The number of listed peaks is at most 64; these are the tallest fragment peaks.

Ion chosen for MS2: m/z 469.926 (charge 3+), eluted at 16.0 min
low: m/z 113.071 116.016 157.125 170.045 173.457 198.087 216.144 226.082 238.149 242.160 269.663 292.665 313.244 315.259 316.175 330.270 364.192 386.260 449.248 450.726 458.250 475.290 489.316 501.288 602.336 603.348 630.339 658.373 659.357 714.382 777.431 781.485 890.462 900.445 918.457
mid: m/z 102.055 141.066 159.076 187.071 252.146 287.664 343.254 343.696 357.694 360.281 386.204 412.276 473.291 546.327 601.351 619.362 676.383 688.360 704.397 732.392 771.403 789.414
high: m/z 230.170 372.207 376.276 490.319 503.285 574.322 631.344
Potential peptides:
#1 (+229.16)-LC(+57.02)AGTGENK(+229.16) | 99%
Chemical formula: C53[13C]8H104N14[15N]2O19S
Calculated mass: 1406.7593 Da
Matched intensity: 74%
Backbone bonds with an ion: 8 of 8
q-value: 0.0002
Species: Homo sapiens
Labelled peaks: 376.276 y1, 490.319 y2, 619.362 y3, 676.383 y4, 777.431 y5, 343.254 b1, 503.285 b2, 574.322 b3, 631.344 b4, 732.392 b5, 789.414 b6, 918.457 b7, 473.291 y2-NH3, 601.351 y3-H2O, 602.336 y3-NH3, 658.373 y4-H2O, 659.357 y4-NH3, 714.382 b5-H2O, 771.403 b6-H2O, 900.445 b7-H2O, 315.259 a1, 475.290 a2, 546.327 a3, 603.348 a4, 704.397 a5, 890.462 a7, 141.066 internal GT-H2O, 159.076 internal GT, 187.071 internal GE, 102.055 immonium E, 230.170 tag ion

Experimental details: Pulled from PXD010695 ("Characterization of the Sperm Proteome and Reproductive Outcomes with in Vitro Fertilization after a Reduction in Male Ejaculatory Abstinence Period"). The analysed material came from Homo sapiens. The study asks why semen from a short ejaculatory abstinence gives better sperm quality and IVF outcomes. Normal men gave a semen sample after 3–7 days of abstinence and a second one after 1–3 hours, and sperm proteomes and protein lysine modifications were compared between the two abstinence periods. The sample: material: sperm from semen; clinical group: normal. Digestion enzyme: trypsin. Which instrument and fragmentation? Orbitrap Fusion and HCD.